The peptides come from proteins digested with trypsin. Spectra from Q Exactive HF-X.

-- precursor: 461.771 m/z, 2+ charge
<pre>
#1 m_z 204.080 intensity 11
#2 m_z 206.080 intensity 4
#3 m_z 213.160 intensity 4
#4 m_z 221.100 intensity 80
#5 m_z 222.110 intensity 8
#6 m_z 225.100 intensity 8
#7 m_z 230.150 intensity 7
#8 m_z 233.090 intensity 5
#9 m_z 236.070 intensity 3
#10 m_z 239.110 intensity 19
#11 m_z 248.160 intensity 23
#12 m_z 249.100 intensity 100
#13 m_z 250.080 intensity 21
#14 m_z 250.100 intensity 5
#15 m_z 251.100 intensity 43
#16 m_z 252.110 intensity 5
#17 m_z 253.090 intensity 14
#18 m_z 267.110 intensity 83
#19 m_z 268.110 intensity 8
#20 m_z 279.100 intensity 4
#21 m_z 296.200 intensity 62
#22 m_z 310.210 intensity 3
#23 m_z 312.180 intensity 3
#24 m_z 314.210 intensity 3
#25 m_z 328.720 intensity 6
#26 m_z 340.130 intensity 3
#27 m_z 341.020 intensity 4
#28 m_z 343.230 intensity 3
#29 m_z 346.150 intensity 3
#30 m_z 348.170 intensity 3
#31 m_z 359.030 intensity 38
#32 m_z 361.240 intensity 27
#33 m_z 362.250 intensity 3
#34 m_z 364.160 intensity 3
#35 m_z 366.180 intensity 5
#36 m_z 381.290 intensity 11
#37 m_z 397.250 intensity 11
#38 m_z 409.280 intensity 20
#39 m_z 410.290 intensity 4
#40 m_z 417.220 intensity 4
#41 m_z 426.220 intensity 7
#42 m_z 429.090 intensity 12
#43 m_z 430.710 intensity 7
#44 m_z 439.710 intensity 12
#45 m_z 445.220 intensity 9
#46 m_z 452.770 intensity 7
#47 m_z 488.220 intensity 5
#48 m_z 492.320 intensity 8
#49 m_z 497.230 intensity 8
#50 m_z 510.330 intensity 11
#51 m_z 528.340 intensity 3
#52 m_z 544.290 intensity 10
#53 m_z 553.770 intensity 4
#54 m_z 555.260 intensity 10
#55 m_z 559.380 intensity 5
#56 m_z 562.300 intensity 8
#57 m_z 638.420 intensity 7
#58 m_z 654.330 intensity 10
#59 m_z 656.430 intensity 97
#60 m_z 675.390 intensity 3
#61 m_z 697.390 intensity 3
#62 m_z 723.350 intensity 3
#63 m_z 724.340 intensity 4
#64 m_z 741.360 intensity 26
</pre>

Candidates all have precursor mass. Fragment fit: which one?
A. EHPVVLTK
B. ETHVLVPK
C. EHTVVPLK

A; EHPVVLTK. b and y ions that find a matching peak: 10 for A, 2 for B and 4 for C.

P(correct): 0.98
Peak annotations:
int VL 213.160
y2-H2O 230.150
a2 239.110
y2 248.160
b2-H2O 249.100
b2 267.110
y6(2+) 328.720
y3-H2O 343.230
b3-H2O 346.150
y3 361.240
b3 364.160
y7(2+) 397.250
int PVVL 409.280
b4-H2O 445.220
parent-H2O(2+) 452.770
int PVVLT 510.330
b5-H2O 544.290
y5 559.380
b5 562.300
y6-H2O 638.420
y6 656.430
b6 675.390